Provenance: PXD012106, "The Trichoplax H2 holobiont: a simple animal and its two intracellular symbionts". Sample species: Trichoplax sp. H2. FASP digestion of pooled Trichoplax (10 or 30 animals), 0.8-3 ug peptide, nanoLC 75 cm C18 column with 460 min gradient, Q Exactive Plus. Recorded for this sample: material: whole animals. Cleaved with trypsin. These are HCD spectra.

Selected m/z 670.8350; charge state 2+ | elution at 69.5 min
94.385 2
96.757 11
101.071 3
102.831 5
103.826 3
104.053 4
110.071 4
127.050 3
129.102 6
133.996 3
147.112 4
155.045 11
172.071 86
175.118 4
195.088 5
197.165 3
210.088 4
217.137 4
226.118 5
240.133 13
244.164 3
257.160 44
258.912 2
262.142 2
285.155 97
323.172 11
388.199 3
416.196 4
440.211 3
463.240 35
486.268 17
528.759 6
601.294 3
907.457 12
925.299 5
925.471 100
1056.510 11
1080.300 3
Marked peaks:
| m/z | ion |
|---|---|
| 925.47 | y8 |
| 285.16 | b3 |
| 172.07 | b2 |
| 257.16 | a3 |
| 463.24 | y8++ |
| 486.27 | y4 |
| 907.46 | y8-H2O |
| 155.05 | b2-NH3 |
| 1056.51 | y9 |
| 528.76 | y9++ |
| 129.10 | y1-H2O |
| 226.12 | internal PQ |
| 416.20 | b4 |
| 110.07 | imm(H) |
| 104.05 | imm(M) |
| 147.11 | y1 |
| 388.20 | a4 |
| 601.29 | y5 |
| 440.21 | internal PQVD |
| 101.07 | imm(Q) |
Match: GNIMPQVDHTTK
Estimated confidence: 0.99
PTMs: none | Chemical formula: C56H93N17O19S | Error: +0.0 ppm | Intensity explained: 84% | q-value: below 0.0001 | Source protein: MAM domain-containing protein (TRIADDRAFT_64188, B3S5U0) | Protein positions: 1094-1105 | Precursor neutral mass: 1339.655 Da